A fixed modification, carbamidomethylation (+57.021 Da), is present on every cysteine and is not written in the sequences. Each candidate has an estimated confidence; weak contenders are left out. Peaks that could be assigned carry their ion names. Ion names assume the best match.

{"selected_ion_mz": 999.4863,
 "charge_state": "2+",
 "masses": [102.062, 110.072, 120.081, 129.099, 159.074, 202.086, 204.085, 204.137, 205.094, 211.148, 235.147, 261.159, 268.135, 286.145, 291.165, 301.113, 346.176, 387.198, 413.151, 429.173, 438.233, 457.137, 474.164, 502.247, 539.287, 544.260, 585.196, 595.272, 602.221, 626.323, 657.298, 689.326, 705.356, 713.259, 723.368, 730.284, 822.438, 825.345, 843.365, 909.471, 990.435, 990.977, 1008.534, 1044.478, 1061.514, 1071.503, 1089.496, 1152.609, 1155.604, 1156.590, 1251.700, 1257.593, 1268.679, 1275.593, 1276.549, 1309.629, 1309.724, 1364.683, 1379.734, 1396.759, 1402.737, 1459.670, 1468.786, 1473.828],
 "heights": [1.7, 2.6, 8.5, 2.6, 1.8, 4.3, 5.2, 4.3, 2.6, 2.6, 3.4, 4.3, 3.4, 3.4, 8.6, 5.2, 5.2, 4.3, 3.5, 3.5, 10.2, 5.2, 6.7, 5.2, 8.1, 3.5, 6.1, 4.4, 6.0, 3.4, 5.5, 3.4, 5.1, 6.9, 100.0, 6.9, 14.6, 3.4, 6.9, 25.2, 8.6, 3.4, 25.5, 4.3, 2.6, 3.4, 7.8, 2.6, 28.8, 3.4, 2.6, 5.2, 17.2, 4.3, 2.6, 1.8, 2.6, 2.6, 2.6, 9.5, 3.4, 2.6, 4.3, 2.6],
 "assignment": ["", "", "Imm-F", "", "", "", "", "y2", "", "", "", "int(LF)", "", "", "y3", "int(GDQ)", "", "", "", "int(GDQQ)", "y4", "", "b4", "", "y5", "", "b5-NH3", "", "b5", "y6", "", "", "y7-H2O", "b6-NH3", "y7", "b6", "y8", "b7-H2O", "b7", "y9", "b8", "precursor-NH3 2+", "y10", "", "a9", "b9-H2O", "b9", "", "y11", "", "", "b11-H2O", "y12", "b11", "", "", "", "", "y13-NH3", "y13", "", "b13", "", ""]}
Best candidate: WDGDQQLFVSVPSTFSGK (99%)
Mods: none
Elemental formula: C91H132N22O29
Share of listed intensity explained: 77%
Backbone bonds with an ion: 13 of 17
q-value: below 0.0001
Neutral mass: 1996.958 Da
Order not shown by the fragments: W1-D4, G17-K18

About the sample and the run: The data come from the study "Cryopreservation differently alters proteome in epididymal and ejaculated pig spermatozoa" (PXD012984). Sample source (organism): Sus scrofa domesticus. Conditions of this sample: material: spermatozoa. Proteins were digested with trypsin. Mass spectrometer used: TripleTOF 5600.